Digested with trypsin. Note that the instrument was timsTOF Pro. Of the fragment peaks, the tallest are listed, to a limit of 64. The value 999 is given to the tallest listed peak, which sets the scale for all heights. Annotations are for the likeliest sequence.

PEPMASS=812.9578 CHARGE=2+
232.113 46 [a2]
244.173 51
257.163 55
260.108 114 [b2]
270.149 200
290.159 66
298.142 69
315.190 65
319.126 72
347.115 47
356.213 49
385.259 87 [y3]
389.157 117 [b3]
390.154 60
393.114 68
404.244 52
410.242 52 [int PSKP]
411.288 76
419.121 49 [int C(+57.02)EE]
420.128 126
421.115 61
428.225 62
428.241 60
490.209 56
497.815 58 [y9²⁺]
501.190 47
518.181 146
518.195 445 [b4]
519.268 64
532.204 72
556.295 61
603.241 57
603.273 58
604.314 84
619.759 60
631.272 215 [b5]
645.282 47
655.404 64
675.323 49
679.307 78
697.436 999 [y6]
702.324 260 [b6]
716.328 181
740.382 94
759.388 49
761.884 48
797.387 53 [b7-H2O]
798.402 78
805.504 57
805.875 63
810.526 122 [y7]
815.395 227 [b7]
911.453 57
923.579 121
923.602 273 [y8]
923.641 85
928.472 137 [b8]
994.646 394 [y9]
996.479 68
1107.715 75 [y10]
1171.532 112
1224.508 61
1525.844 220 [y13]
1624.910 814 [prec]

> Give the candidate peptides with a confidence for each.
VC(+57.02)EEIAIIPSKPLR
Assignment confidence: 99%

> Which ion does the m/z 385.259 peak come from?
The ion observed at m/z 385.259 is y3. It represents the last 3 residues (PLR), charge 1+.

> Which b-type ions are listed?
b2, b3, b4, b5, b6, b7 and b8.

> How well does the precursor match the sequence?
We calculate m/z 812.9582, so the error is -0.5 ppm.